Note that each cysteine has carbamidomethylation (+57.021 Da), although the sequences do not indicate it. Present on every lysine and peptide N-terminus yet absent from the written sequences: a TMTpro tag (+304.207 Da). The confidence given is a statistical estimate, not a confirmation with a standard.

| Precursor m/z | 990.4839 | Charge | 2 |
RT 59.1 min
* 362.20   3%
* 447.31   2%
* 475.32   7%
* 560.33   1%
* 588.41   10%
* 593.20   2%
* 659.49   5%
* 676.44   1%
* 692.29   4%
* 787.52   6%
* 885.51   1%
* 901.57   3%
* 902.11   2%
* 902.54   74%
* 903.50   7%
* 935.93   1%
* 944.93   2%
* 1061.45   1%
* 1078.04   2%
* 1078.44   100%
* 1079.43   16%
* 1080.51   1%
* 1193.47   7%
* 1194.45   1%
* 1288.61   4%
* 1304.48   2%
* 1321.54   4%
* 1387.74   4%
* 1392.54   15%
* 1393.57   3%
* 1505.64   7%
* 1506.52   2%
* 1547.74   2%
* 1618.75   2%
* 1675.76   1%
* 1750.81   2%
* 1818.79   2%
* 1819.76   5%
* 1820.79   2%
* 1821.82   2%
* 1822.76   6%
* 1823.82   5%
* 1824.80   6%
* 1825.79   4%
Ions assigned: 593.20 y6; 692.29 y7 +V; 1078.44 y10 +PCE; 1193.47 y11 +D; 1321.54 y12 +Q; 1392.54 y13 +A; 1505.64 y14 +I; 1618.75 y15 +L; 362.20 b1 +G; 475.32 b2 +L; 588.41 b3 +I; 659.49 b4 +A; 787.52 b5 +Q; 902.54 b6 +D; 1288.61 b9 +PCE; 1387.74 b10 +V; 1547.74 b11 +C; 1061.45 y10-NH3; 1304.48 y12-NH3; 885.51 b6-NH3; 447.31 a2; 903.50 b6 isotope; 1079.43 y10 isotope; 1194.45 y11 isotope; 1393.57 y13 isotope; 1506.52 y14 isotope
Proposed sequence: GLIAQDPCEVCGGSGR
Confidence: 99%
Modified residues: only the fixed ones
Formula: C74[13C]7H135N23[15N]2O28S2
Error: +0.4 ppm
Bond coverage: 9 of 15
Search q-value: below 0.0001
Protein: Chaperone protein DnaJ (dnaJ, A0A291QCA4)
Organism: Streptomyces formicae
Observed mass: 1978.953 Da
Residues whose order the peaks leave open: P7-E9, G12-R16

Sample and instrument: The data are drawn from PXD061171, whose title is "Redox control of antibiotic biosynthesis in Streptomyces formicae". This sample is of Streptomyces formicae origin. The sample: material: whole-cell biomass; medium: SFM agar; time: 5 days growth. Digestion protease: trypsin. The mass spectrometer used was Orbitrap Eclipse, with CID as the fragmentation method. Fragment m/z values are accurate only to about 0.5.